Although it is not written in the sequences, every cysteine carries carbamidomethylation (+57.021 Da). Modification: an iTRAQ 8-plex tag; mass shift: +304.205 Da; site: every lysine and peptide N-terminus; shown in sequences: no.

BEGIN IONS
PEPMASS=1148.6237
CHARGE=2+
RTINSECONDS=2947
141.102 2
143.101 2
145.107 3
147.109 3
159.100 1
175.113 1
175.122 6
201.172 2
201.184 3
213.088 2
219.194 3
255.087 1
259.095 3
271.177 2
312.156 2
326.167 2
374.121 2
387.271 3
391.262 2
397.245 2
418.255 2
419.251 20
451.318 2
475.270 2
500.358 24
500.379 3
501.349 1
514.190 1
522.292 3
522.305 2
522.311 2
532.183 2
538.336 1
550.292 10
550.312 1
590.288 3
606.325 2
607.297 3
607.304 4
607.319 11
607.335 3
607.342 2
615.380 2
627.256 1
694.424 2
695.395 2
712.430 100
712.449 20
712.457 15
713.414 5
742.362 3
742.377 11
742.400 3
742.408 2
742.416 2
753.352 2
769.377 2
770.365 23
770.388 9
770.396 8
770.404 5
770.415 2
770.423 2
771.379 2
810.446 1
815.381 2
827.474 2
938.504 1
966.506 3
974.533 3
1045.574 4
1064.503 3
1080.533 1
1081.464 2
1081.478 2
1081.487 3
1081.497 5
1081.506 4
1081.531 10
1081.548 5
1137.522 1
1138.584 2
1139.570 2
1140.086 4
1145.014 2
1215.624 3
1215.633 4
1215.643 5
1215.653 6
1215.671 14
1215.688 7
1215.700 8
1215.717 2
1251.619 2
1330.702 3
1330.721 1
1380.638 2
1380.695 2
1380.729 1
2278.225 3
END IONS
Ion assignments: 712.430 y6 | 500.358 y4 | 419.251 b1 | 1215.671 y11 | 607.319 b3 | 550.292 b2 | 1081.531 b7 | 770.388 b4 | 175.122 y1 | 1140.086 precursor-NH3^2+ | 1045.574 y9 | 966.506 b6 | 387.271 y3 | 974.533 y8 | 1330.702 y12 | 590.288 b3-NH3 | 1064.503 b7-NH3 | 694.424 y6-H2O | 213.088 int(DP) | 1251.619 b9 | 522.305 a2 | 827.474 y7 | 391.262 a1 | 312.156 int(PVD) | 753.352 b4-NH3 | 615.380 y5 | 271.177 y2-NH3 | 810.446 y7-NH3 | 938.504 a6
Match: NMGYPVDGLAFDPDLVIR (prob. 99%)
Modifications: only the fixed ones; Share of listed intensity explained: 50%; Bond coverage: 14 of 17; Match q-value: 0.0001; Protein's organism: Arachis hypogaea

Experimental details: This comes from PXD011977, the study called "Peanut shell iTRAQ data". Derived from Arachis hypogaea. Sample details: run type: fraction series; material: shell; extract: high-pH reversed-phase peptide fraction; itraq channels: mixed treatment conditions. The proteins underwent trypsin digestion. The instrument in this experiment was TripleTOF 5600.